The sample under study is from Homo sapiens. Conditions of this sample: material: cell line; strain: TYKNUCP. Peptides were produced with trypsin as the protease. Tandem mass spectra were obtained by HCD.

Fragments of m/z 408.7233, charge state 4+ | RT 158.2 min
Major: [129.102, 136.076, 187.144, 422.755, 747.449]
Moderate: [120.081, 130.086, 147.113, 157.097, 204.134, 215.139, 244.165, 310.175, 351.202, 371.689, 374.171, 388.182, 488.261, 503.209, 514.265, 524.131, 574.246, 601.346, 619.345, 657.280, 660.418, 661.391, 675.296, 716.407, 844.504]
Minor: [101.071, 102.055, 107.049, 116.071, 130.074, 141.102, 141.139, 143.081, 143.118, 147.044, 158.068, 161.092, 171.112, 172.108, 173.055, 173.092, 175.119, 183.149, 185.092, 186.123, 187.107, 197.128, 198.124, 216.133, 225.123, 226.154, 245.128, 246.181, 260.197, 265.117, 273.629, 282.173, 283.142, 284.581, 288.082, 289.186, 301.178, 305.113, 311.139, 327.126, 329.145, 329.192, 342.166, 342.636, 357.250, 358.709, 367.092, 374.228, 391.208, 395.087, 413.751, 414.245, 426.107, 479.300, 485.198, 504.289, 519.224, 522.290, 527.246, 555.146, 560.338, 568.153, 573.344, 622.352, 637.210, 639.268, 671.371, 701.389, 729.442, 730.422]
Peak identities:
120.081: F immonium
129.102: y1-H2O
130.086: y1-NH3
147.113: y1
198.124: b2-H2O
216.133: b2
226.154: y2-H2O
244.165: y2
282.173: y7^3
288.082: internal GDD
329.145: b7-H2O^2
357.250: y3
374.228: y6^2
388.182: b4
391.208: internal SFR
413.751: y7-H2O^2
414.245: y7-NH3^2
422.755: y7^2
479.300: y8^2
485.198: b5-H2O
488.261: internal PSFR
503.209: b5
504.289: internal SFRL
574.246: b6
601.346: internal PSFRL
657.280: b7-H2O
660.418: y5
675.296: b7
729.442: y6-H2O
730.422: y6-NH3
747.449: y6
844.504: y7
Possible identities:
- SKGDDATLPSFRLPK (0.99)
Modified residues: none | Molecular formula: C72H118N20O23 | Precursor mass error: -2.3 ppm | Matched intensity: 50% | Backbone bonds with an ion: 11 of 14 | Protein's organism: Homo sapiens | Observed mass: 1630.864 Da | Order not fixed by the main ion series: S1-K2, G3-D4, F11-R12